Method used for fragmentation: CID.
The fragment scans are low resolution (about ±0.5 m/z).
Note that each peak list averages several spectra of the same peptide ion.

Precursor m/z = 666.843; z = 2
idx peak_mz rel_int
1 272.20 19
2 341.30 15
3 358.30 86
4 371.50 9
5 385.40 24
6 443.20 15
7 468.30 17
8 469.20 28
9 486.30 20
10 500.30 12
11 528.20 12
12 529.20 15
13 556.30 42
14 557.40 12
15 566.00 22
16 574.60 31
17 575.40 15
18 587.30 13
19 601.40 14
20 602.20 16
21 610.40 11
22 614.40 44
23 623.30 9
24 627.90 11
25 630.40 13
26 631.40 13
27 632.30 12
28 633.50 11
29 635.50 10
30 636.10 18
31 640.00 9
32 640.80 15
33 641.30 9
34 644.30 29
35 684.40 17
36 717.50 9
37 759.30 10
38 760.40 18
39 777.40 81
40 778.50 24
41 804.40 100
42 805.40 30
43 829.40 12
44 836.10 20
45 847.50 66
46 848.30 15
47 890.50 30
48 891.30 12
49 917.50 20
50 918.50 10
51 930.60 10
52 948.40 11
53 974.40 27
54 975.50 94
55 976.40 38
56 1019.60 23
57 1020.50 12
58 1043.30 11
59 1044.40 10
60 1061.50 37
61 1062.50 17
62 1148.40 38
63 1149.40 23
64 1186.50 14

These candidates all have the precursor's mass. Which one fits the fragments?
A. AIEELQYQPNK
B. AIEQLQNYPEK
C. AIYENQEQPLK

A. Matched b and y ions by option: 14 for A, 7 for B and 8 for C.

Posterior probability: 99%
Ion assignments:
* 358.30 = y3
* 443.20 = b4
* 468.30 = y4-H2O
* 486.30 = y4
* 556.30 = b5
* 557.40 = b5 isotope
* 684.40 = b6
* 760.40 = y6-NH3
* 777.40 = y6
* 778.50 = y6 isotope
* 829.40 = b7-H2O
* 847.50 = b7
* 890.50 = y7
* 975.50 = b8
* 976.40 = b8 isotope
* 1019.60 = y8
* 1020.50 = y8 isotope
* 1148.40 = y9
* 1149.40 = y9 isotope
* 1186.50 = b10